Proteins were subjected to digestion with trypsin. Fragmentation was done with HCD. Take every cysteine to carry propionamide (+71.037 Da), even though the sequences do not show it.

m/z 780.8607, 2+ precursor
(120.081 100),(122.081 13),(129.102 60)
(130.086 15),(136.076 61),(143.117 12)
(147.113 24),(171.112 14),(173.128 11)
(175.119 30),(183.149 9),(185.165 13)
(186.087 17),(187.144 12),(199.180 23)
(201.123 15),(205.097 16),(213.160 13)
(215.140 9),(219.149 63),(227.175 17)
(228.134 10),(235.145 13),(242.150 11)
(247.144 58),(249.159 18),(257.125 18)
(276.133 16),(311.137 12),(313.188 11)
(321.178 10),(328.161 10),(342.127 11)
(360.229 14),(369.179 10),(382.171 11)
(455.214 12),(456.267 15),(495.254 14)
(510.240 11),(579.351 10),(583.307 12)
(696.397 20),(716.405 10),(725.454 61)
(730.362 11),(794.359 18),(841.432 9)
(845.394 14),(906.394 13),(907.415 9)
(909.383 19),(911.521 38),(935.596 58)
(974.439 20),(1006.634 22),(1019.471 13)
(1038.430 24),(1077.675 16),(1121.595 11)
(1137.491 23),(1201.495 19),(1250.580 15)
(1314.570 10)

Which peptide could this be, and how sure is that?
FVLYEDSAQM[Oxidation]WR (99%)

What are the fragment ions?
immonium F = 120.08, immonium Y = 136.08, y(1) = 175.12, a(2) = 219.15, b(2) = 247.14, b(3) = 360.23, y(6)-CH4SO = 730.36, y(6) = 794.36, y(7)-CH4SO = 845.39, b(8)-H2O = 907.42, y(7) = 909.38, y(8) = 1038.43, y(9)-CH4SO = 1137.49, y(9) = 1201.50, y(10)-CH4SO = 1250.58, y(10) = 1314.57

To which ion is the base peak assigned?
At m/z 120.081: immonium F, corresponding to the immonium ion of phenylalanine.

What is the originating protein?
Uncharacterized protein (PANT1444_LOCUS19602, A0A6T7TWZ9, Phaeocystis antarctica), residues 275 to 286.